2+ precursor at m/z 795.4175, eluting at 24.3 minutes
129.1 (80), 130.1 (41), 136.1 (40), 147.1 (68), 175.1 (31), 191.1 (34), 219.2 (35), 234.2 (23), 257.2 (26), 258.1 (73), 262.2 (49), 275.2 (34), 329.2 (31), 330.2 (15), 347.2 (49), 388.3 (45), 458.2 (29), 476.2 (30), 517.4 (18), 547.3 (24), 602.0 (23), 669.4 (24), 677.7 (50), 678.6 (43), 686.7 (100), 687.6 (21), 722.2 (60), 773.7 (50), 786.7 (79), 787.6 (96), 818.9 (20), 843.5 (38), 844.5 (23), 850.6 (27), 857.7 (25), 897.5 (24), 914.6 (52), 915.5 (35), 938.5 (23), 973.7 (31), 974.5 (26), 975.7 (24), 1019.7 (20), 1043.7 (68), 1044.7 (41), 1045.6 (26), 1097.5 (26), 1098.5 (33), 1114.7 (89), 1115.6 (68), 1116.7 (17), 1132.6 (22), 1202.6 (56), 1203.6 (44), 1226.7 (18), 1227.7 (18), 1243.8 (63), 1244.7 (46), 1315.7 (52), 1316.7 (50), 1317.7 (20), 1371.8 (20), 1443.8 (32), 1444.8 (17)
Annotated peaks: 147.1 is y1 | 275.2 is y2 | 388.3 is y3 | 517.4 is y4 | 843.5 is y7 | 914.6 is y8 | 1043.7 is y9 | 1114.7 is y10 | 1243.8 is y11 | 1371.8 is y12 | 686.7 is y12²⁺ | 219.2 is b2 | 347.2 is b3 | 476.2 is b4 | 547.3 is b5 | 974.5 is b9 | 1202.6 is b11 | 602.0 is b11²⁺ | 1315.7 is b12 | 1443.8 is b13 | 129.1 is y1-H2O | 257.2 is y2-H2O | 897.5 is y8-NH3 | 1226.7 is y11-NH3 | 329.2 is b3-H2O | 458.2 is b4-H2O | 191.1 is a2 | 786.7 is parent-H2O²⁺ | 844.5 is y7 iso1 | 915.5 is y8 iso1 | 1044.7 is y9 iso1 | 1115.6 is y10 iso1 | 1203.6 is b11 iso1 | 1244.7 is y11 iso1 | 1316.7 is b12 iso1 | 1444.8 is b13 iso1
ID: FAQEAEAARVELQK
Confidence in the match: near certain, 99%
Monoisotopic mass: 1588.8209 Da
Precursor mass error: -0.3 ppm
Source protein: Neurofilament heavy polypeptide (Nefh, P19246)
Location: 203-216
Organism: Mus musculus
Measured neutral mass: 1588.820 Da
Order not fixed by the main ion series: F1-A2, A8-R9

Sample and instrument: Source species: Mus musculus. The sample: strain: TX1072 female embryonic stem cell line or derived clone; material: embryonic stem cell nuclear extract; extract: anti-FLAG immunoprecipitation, on-bead digest. Protease for the digest: trypsin. Mass spectrometer Orbitrap Fusion, fragmentation HCD. Fragment masses are of low resolution, good to about 0.5 m/z.